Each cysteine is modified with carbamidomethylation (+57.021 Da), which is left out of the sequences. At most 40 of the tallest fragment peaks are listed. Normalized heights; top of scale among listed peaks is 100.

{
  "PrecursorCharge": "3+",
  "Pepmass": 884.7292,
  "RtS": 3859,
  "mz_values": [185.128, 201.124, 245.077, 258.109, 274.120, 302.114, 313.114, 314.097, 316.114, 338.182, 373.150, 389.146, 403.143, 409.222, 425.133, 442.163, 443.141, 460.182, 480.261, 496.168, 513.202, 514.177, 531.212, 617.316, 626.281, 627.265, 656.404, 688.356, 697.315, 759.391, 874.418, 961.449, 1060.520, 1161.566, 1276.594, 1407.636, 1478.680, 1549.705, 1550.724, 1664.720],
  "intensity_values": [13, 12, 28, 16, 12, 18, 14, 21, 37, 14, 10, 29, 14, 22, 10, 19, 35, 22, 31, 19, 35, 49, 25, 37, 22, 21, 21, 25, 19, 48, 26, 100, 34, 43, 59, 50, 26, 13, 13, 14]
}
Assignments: 338.182 = y2 +YR, 409.222 = y3 +A, 480.261 = y4 +A, 617.316 = y5 +H, 688.356 = y6 +A, 759.391 = y7 +A, 874.418 = y8 +D, 961.449 = y9 +S, 1060.520 = y10 +V, 1161.566 = y11 +T, 1276.594 = y12 +D, 1407.636 = y13 +M, 1478.680 = y14 +A, 1549.705 = y15 +A, 1664.720 = y16 +D, 531.212 = b5, 313.114 = b3-H2O, 314.097 = b3-NH3, 442.163 = b4-H2O, 443.141 = b4-NH3, 513.202 = b5-H2O, 514.177 = b5-NH3, 626.281 = b6-H2O, 627.265 = b6-NH3, 697.315 = b7-H2O, 185.128 = int. AL, 201.124 = int. TV, 245.077 = int. DE, 258.109 = int. DAA, 274.120 = int. SW, 302.114 = int. WD, 316.114 = int. DEA, 373.150 = int. WDA, 389.146 = int. SWD, 460.182 = int. ASWD
First choice: QSDEALASWDAAMDTVSDAAHAAYR (confident, 99%)
Modifications: none
Formula: C111H166N32O42S
Theoretical neutral mass: 2651.1558 Da
Precursor mass error: +3.8 ppm
Measured neutral mass: 2651.166 Da
Residues whose order the peaks leave open: Q1-A5, L6-W9, Y24-R25

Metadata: Sample source (organism): Streptomyces peucetius subsp. caesius. Proteins were subjected to digestion with trypsin. Spectra were recorded on Q Exactive HF using HCD fragmentation.